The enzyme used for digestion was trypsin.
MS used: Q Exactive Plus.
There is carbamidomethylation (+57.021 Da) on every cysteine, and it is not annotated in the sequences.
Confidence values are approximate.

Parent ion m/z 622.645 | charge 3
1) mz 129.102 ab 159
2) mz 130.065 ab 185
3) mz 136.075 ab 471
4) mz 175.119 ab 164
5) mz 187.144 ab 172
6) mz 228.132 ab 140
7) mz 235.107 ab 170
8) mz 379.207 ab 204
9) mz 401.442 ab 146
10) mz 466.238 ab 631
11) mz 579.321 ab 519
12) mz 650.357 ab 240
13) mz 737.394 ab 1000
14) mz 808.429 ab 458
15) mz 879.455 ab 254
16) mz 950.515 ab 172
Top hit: ELTESGVEAAAASAISFGR
ID confidence: 99%
Molecular formula: C79H128N22O30 | Matched intensity: 75%
Peak assignments:
1) mz 129.102 ab 159 id unknown
2) mz 130.065 ab 185 id unknown
3) mz 136.075 ab 471 id unknown
4) mz 175.119 ab 164 id y1
5) mz 187.144 ab 172 id unknown
6) mz 228.132 ab 140 id unknown
7) mz 235.107 ab 170 id internal-SF
8) mz 379.207 ab 204 id y3
9) mz 401.442 ab 146 id unknown
10) mz 466.238 ab 631 id y4
11) mz 579.321 ab 519 id y5
12) mz 650.357 ab 240 id y6
13) mz 737.394 ab 1000 id y7
14) mz 808.429 ab 458 id y8
15) mz 879.455 ab 254 id y9
16) mz 950.515 ab 172 id y10